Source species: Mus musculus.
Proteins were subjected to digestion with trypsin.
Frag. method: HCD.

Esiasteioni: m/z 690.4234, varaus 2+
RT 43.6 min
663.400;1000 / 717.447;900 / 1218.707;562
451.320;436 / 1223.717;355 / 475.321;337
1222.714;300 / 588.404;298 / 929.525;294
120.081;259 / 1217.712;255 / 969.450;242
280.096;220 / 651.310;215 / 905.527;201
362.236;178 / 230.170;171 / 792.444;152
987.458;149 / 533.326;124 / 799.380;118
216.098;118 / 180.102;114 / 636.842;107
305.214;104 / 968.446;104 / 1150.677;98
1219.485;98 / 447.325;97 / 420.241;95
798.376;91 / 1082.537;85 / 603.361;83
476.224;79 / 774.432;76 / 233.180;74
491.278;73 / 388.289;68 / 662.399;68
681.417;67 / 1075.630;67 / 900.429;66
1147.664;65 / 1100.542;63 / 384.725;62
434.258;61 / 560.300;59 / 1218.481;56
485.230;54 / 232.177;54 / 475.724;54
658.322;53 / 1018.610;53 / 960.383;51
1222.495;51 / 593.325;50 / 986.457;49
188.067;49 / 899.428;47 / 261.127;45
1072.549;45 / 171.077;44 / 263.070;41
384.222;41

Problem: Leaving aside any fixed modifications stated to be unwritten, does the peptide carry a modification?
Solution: Yes, this peptide carries a TMTpro tag on the N-terminus and a TMTpro tag on K7.

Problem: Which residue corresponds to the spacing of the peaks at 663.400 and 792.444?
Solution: The residue mass of glutamate (E) is 129.043, which matches the gap of 129.044.

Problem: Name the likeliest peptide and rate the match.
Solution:
#1 (tmtpro)-GILEPDK(tmtpro) (95%)

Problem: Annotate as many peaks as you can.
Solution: cleaved tag 305.214 | b1 362.236 | a2 447.325 | y1 451.320 | b2 475.321 | b3 588.404 | y3 663.400 | p-H2O 2+ 681.417 | b4 717.447 | y4-H2O 774.432 | y4 792.444 | y5 905.527 | b6 929.525 | y6 1018.610

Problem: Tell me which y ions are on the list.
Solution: y1, y3, y4, y5 and y6.